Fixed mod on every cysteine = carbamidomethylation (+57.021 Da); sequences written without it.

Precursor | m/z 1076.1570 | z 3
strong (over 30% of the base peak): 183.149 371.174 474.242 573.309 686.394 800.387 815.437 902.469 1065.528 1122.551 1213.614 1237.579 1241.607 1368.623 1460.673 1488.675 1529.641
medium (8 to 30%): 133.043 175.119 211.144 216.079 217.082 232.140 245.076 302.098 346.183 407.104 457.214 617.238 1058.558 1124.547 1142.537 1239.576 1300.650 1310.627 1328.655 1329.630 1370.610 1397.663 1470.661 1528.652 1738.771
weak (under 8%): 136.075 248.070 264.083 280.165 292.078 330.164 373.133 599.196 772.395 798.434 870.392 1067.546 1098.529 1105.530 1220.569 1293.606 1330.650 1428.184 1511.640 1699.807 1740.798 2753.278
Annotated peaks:
y1 175.12
y2 232.14
y3 346.18
y4 474.24
y5 573.31
y6 686.39
y7 815.44
y8 902.47
y9 1065.53
y10 1122.55
y11 1237.58
y12 1368.62
y13 1528.65
y15 1738.77
y25 2753.28
b2 245.08
b3 302.10
b4 373.13
b8 800.39
b12 1142.54
b13 1241.61
b14 1328.66
b15 1488.68
y4-NH3 457.21
y10-NH3 1105.53
b14-H2O 1310.63
b15-H2O 1470.66
a2 217.08
a8 772.40
a13 1213.61
a14 1300.65
a15 1460.67
internal-PI-CO 183.15
internal-PI 211.14
internal-SC 248.07
internal-CM-CO 264.08
internal-CM 292.08
internal-SEI 330.16
internal-CPI 371.17
internal-CMD 407.10
internal-PICMD 617.24
imm C(cam) 133.04
imm Y 136.08
Likeliest peptide: DEGATGLRPSGTVSCPICMDGYSEIVQNGR
Confidence in the match: 99%
PTMs: only the fixed ones
Molecular formula: C131H212N40O49S3
Explained intensity: 84%
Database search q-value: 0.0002
Order not fixed by the main ion series: D1-E2, G6-R8, P9-T12, P16-I17

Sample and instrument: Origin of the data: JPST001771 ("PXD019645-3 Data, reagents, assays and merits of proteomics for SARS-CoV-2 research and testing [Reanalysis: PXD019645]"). Sample details: material: cells. Enzymatic digestion was performed using trypsin. Measured on Orbitrap Fusion Lumos.